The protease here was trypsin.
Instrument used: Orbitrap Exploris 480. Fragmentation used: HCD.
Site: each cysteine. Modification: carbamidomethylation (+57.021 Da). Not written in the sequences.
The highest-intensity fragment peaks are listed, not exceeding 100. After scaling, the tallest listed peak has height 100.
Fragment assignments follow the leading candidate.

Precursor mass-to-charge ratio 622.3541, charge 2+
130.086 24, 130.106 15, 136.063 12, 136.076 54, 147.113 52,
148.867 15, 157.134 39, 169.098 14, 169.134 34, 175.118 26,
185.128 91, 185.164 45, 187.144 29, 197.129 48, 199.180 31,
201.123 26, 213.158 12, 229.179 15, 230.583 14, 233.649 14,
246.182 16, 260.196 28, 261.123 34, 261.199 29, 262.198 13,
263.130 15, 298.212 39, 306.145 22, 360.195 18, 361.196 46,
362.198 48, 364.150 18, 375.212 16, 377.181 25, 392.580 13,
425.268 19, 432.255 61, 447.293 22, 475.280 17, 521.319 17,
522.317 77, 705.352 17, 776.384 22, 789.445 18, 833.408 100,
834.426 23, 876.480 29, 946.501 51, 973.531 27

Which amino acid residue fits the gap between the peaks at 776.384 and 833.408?
The distance between the peaks is 57.024, which fits the residue mass of glycine (G), 57.021.

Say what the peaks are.
157.134 a2
175.118 y1
185.128 b2
298.212 b3
432.255 y4
705.352 y7
776.384 y8
833.408 y9
946.501 y10

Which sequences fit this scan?
  IAIIGATGN[Deamidated]VGTR	0.98

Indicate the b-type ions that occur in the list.
b2 and b3.

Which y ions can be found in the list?
y1, y4, y7, y8, y9 and y10.